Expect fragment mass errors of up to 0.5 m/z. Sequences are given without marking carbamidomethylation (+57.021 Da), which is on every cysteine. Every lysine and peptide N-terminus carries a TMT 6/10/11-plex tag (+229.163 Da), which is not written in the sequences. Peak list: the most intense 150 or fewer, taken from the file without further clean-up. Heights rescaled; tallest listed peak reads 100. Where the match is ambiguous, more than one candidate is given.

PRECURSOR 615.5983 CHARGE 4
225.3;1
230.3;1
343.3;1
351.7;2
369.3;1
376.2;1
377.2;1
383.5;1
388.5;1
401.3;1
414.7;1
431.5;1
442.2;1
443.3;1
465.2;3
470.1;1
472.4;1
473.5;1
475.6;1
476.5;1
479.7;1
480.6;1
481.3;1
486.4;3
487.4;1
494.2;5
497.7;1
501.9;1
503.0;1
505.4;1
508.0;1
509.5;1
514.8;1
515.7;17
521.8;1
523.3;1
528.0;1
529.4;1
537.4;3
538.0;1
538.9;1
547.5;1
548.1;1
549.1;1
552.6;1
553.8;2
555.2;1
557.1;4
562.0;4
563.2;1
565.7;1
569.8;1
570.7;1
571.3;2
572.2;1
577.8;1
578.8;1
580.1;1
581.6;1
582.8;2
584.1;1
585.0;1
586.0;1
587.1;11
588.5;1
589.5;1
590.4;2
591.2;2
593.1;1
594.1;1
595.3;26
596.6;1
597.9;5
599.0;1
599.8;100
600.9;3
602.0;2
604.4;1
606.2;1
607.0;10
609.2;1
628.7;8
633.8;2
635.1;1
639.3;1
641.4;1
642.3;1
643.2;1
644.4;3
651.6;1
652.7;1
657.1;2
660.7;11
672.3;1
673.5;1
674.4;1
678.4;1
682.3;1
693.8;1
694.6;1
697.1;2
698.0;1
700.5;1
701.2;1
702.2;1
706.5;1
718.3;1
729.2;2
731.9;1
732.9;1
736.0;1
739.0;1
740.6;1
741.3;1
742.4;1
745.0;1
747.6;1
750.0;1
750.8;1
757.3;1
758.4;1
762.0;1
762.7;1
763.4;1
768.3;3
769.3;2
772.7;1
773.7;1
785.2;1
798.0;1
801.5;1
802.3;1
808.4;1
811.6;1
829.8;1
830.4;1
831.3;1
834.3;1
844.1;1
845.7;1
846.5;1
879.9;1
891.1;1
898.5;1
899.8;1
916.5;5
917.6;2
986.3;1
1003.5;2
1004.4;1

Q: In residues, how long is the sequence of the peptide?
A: 18 amino acid residues.

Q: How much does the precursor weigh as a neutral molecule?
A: Taking the proton mass 1.00728 off the m/z and then multiplying by 4 gives 2458.364 Da.

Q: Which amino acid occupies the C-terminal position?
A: Lysine, i.e. K.

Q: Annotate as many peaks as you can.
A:
ion	m/z
y7++	537.4
y8++ +V	587.1
y9++ +M(+15.99)	660.7
y10++ +H	729.2
y10+++	486.4
y11+++ +S	515.7
y12+++ +D	553.8
b7	916.5
b9-H2O++	562.0
b7 13C	917.6

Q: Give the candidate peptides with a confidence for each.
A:
#1 LVSNGTDSHM(+15.99)VLVSLREK	confident, 99%